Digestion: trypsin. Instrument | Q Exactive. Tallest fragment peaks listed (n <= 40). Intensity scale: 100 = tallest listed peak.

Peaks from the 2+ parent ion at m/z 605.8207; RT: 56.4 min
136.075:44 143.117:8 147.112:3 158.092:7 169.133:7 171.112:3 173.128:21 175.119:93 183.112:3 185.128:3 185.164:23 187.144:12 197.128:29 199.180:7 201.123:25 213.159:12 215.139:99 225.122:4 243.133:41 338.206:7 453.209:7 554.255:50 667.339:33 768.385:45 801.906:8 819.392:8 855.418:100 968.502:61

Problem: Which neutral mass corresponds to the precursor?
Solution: M = (m/z − 1.00728) × 2 = 1209.627 Da.

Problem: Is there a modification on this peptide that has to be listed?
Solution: No modifications to list.

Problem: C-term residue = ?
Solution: Arginine [R].

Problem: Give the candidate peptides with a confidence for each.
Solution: ELLSTITYDR (0.99)

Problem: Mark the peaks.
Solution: [(136.075, "Imm-Y"), (158.092, "y1-NH3"), (173.128, "int(LS-CO)"), (175.119, "y1"), (183.112, "int(LS-H2O)"), (201.123, "int(LS)"), (215.139, "a2"), (225.122, "b2-H2O"), (243.133, "b2"), (338.206, "b3-H2O"), (453.209, "y3"), (554.255, "y4"), (667.339, "y5"), (768.385, "y6"), (855.418, "y7"), (968.502, "y8")]

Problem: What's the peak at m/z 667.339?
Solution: The ion observed at m/z 667.339 is y5. It represents the last 5 residues (ITYDR), charge 1+.